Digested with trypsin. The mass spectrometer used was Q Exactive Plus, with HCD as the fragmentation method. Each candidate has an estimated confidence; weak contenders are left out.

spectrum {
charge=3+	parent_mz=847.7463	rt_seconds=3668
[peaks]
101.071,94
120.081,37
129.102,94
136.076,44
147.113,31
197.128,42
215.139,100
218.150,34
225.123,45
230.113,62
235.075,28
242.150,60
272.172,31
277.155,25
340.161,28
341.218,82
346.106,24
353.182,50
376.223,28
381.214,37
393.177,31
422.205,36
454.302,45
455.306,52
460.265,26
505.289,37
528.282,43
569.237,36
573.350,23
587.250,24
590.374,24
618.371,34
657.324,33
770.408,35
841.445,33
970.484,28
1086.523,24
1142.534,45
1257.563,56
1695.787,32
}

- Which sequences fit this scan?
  {"ELQSM[+15.9949]LKPGGQVDGDEALEFYAK": "99%"}

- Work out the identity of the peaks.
  147.113: y1; 218.150: y2; 381.214: y3; 528.282: y4; 657.324: y5; 770.408: y6; 841.445: y7; 970.484: y8; 1142.534: y10; 1257.563: y11; 1695.787: y16; 129.102: y1-H2O; 225.123: b2-H2O; 353.182: b3-H2O; 587.250: b5-H2O; 215.139: a2; 235.075: internal SM[+15.9949]; 242.150: internal LQ; 340.161: internal PGGQ; 101.071: imm(Q); 120.081: imm(F); 136.076: imm(Y)

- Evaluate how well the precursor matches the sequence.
  Referenced to the computed m/z of 847.7441, the error is +2.6 ppm.

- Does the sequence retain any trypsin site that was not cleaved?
  None.

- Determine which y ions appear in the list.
  y1, y2, y3, y4, y5, y6, y7, y8, y10, y11 and y16.

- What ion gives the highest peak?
  What appears at m/z 215.139 is a2, namely the first 2 residues (EL), charge 1+, minus CO.